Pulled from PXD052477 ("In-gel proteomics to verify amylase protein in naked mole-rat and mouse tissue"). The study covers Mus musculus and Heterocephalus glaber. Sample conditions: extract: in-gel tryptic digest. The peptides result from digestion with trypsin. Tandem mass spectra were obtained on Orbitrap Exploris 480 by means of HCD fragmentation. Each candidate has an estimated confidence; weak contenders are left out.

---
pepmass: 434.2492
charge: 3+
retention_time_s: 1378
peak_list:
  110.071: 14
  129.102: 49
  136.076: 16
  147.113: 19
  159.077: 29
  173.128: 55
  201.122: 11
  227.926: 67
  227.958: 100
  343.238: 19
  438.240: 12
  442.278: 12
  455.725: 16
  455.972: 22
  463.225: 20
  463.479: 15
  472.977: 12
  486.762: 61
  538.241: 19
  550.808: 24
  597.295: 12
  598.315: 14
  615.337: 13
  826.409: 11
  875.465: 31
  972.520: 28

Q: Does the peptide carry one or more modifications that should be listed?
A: Negative.

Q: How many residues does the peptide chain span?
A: Number of residues: 12.

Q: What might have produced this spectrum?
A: TVKPPYQGSPVK
Confidence: 0.99
Could also be: none

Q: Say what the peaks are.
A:
y1+ 147.113
y3+ 343.238
y6+ 615.337
y8+ 875.465
y8++ 438.240
y9+ 972.520
y9++ 486.762
y10++ 550.808
b2+ 201.122
y1-H2O+ 129.102
y6-NH3+ 598.315
a2+ 173.128
imm Y 136.076

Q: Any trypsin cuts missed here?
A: Missed sites: 0.